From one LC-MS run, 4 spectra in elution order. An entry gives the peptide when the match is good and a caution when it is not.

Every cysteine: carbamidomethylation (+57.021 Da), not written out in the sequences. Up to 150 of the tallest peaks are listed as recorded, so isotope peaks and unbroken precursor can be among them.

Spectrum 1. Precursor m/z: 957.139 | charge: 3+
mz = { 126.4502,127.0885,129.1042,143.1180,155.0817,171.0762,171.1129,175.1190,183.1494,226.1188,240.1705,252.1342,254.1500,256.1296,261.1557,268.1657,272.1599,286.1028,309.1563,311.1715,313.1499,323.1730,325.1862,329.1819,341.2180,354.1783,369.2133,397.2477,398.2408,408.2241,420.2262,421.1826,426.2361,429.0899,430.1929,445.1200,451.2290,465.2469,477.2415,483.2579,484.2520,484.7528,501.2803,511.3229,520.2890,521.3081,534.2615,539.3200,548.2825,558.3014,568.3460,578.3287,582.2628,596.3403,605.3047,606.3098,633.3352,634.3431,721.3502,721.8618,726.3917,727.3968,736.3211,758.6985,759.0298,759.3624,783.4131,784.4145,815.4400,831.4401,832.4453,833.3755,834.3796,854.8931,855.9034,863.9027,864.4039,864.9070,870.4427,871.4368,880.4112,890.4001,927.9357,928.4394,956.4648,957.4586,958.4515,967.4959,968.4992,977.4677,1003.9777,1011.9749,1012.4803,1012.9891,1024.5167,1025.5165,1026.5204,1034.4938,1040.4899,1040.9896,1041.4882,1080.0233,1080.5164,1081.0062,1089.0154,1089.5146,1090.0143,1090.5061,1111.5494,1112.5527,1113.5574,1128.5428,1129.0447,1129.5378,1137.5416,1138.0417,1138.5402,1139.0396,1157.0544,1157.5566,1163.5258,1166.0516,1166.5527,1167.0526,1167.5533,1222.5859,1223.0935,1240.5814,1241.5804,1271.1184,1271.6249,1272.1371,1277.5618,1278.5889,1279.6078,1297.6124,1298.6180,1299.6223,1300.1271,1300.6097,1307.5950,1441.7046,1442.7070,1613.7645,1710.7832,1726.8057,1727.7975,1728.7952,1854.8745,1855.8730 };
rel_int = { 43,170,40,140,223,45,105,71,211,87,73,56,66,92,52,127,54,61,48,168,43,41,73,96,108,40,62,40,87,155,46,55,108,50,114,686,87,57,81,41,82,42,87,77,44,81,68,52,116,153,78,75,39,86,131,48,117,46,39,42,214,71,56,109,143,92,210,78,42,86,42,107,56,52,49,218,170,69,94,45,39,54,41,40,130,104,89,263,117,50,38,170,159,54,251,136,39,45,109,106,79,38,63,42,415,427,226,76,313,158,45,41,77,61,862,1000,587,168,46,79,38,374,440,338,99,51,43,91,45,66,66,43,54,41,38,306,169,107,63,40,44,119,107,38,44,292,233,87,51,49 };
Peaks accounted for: no assignments
Call: no confident match

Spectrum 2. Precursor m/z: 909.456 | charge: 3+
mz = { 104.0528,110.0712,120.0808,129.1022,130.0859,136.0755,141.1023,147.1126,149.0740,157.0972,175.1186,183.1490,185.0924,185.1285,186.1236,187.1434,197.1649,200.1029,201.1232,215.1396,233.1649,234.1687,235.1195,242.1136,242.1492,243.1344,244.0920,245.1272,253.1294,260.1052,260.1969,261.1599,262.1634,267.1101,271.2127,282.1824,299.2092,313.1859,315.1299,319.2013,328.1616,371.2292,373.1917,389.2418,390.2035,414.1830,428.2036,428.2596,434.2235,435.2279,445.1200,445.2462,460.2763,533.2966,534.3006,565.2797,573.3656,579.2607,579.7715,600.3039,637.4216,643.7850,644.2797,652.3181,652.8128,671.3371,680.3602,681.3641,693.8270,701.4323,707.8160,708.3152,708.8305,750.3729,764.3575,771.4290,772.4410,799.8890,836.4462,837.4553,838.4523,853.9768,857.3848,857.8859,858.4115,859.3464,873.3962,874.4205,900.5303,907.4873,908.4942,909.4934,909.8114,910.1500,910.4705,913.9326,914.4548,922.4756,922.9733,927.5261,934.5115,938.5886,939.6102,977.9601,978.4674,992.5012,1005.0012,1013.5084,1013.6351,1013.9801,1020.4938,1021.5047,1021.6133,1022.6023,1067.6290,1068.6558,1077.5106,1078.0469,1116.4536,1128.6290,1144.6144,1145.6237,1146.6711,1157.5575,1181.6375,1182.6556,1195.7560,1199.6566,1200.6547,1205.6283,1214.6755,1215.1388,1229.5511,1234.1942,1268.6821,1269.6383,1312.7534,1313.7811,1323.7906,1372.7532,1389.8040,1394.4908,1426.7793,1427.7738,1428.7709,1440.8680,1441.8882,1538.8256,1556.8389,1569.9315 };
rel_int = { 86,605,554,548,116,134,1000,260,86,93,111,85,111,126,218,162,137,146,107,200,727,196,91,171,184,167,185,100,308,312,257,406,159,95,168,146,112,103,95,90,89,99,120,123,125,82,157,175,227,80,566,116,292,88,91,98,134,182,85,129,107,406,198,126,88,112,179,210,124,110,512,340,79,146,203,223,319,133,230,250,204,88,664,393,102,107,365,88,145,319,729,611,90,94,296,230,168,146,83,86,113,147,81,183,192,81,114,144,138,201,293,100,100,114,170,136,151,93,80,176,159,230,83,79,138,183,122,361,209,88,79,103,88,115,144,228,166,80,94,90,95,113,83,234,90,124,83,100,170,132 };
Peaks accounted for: no assignments
Call: unassigned

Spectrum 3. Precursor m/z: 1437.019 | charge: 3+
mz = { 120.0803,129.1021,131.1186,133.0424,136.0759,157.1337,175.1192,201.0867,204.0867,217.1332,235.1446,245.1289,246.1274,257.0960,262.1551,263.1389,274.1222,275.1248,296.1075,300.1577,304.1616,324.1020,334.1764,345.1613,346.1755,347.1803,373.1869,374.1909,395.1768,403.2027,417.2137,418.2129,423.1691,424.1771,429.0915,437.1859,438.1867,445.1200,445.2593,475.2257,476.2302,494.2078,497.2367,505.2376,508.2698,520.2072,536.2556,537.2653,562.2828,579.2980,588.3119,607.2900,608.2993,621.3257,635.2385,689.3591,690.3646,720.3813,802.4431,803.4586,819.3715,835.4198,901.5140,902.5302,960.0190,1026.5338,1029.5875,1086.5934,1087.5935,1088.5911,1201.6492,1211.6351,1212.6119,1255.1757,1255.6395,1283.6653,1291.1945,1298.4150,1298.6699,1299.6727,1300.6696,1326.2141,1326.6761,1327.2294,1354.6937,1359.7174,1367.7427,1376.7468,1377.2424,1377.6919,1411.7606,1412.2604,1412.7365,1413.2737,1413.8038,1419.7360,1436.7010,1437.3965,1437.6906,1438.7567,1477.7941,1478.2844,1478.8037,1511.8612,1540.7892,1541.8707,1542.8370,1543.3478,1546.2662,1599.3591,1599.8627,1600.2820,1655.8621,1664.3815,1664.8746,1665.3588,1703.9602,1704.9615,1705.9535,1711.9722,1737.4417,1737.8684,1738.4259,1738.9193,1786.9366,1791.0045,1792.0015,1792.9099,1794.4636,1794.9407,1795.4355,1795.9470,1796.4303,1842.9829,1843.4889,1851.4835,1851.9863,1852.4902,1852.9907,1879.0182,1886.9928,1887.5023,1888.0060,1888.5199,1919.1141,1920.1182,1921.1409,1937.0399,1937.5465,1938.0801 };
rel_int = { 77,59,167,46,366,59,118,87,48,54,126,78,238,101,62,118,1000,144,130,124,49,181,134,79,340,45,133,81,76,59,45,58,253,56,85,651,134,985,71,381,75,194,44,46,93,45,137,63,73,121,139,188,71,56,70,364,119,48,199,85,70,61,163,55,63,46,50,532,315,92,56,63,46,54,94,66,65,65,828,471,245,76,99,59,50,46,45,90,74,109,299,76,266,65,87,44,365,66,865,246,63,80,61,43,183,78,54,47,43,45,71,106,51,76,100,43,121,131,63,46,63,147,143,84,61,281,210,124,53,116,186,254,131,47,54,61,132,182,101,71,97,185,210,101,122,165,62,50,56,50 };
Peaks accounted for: 274.1222 [b2] | 1298.6699 [y12] | 437.1859 [b3] | 1086.5934 [y10] | 1299.6727 [y12 iso1] | 475.2257 [y4] | 136.0759 [imm Y] | 1436.7010 [parent³⁺] | 689.3591 [y6] | 1087.5935 [y10 iso1] | 1411.7606 [y13] | 423.1691 [internal CYV] | 1300.6696 [y12 iso2] | 246.1274 [a2] | 802.4431 [y7] | 494.2078 [internal CYVA] | 607.2900 [b5] | 1540.7892 [y14] | 324.1020 [internal CY] | 901.5140 [y8] | 275.1248 [b2 iso1] | 588.3119 [y5] | 536.2556 [b4] | 334.1764 [internal YVA] | 438.1867 [b3 iso1] | 296.1075 [internal CY-CO] | 235.1446 [internal YV-CO] | 300.1577 [internal ALD] | 579.2980 [a5] | 690.3646 [y6 iso1] | 263.1389 [internal YV] | 175.1192 [y1] | 1088.5911 [y10 iso2] | 803.4586 [y7 iso1] | 120.0803 [imm F] | 476.2302 [y4 iso1] | 608.2993 [b5 iso1] | 537.2653 [b4 iso1] | 960.0190 [y17²⁺] | 1211.6351 [y22²⁺] | 835.4198 [b7] | 418.2129 [y3] | 424.1771 [internal CYV iso1] | 902.5302 [y8 iso1] | 1029.5875 [y9] | 304.1616 [y2] | 720.3813 [b6] | 505.2376 [internal LDFE] | 133.0424 [imm C(cam)] | 520.2072 [internal FENE] | 497.2367 [internal PDGQV]
Call: LCYVALDFENEMATAASSSSLEKSYELPDGQVITIGNER as its M+1 isotope
Confidence: strong, 85%
Not ruled out: nothing close
Monoisotopic mass: 4307.0250 Da | Explained intensity: 48% | Cleavages seen: 21 of 38 | Order taken from the database: L1-C2, F8-S17, S18-E22, K23-Y25, P28-D29

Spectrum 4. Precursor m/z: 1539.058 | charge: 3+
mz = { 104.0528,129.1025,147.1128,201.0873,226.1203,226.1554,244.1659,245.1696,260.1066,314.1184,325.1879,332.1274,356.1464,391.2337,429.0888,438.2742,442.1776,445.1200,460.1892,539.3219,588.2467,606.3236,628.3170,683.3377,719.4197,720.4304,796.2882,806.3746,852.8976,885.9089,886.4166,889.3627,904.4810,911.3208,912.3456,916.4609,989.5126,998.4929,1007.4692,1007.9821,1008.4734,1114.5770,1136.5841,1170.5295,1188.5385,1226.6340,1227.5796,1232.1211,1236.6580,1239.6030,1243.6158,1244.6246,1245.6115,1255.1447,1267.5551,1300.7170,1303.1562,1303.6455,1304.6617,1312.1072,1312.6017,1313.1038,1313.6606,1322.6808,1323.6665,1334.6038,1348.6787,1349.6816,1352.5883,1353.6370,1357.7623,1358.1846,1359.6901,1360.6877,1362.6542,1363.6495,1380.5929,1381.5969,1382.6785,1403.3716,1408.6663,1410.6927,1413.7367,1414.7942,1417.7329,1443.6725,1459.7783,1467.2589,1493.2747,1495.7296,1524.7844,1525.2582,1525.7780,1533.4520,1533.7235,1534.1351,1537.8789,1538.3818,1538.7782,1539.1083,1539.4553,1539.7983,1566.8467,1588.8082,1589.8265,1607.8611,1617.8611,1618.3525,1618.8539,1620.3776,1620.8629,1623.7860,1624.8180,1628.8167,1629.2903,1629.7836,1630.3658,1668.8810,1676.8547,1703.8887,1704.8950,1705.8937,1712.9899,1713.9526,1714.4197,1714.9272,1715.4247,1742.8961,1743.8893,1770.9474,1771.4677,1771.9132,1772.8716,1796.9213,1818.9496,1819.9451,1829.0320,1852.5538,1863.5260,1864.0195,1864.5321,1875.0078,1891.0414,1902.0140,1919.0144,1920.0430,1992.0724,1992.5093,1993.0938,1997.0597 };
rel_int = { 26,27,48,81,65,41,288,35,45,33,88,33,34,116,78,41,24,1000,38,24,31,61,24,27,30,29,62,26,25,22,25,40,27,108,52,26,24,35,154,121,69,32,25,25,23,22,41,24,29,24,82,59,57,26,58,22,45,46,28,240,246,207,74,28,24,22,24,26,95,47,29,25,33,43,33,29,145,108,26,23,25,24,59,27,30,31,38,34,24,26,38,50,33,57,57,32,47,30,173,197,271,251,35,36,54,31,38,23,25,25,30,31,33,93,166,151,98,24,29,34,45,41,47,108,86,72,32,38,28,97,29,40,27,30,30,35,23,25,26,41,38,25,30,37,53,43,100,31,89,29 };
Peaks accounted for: 244.1659 [y2] | 1312.6017 [b23²⁺ iso1] | 1312.1072 [b23²⁺] | 1313.1038 [b23²⁺ iso2] | 391.2337 [y3] | 1770.9474 [y31²⁺] | 325.1879 [internal VPQ] | 201.0873 [b2] | 606.3236 [y5] | 1525.2582 [b27²⁺] | 147.1128 [y1] | 1303.6455 [b23-H2O²⁺ iso1] | 1303.1562 [b23-H2O²⁺] | 1360.6877 [b24²⁺] | 438.2742 [internal PQVI] | 226.1554 [y2-H2O] | 889.3627 [b8] | 460.1892 [b4] | 245.1696 [y2 iso1] | 314.1184 [b3-H2O] | 332.1274 [b3] | 1525.7780 [b27²⁺ iso1] | 1114.5770 [y9] | 588.2467 [b5] | 719.4197 [y6] | 1676.8547 [y29-H2O²⁺] | 1771.4677 [y31²⁺ iso1] | 129.1025 [y1-H2O] | 104.0528 [imm M] | 1170.5295 [b10-H2O] | 1408.6663 [y24-H2O²⁺] | 1358.1846 [y23-H2O²⁺] | 442.1776 [b4-H2O] | 539.3219 [internal PQVIT] | 1188.5385 [b10]
Call: EAMQQADDWLGVPQVITPEEIIHPDVDEHSVMTYLSQFPK and a sodium ion in place of a proton (+21.982 Da), position not fixed by the fragments
Confidence: weak, 40%
Not ruled out: nothing close

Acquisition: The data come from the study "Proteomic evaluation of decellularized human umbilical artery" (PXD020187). Sample origin: Homo sapiens. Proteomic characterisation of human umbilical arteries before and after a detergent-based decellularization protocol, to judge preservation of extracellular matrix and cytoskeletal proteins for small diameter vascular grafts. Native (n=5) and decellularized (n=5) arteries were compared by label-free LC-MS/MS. Sample conditions: material: umbilical artery; treatment: decellularized (CHAPS then SDS detergent). Digestion was done with trypsin. Acquired on LTQ with HCD.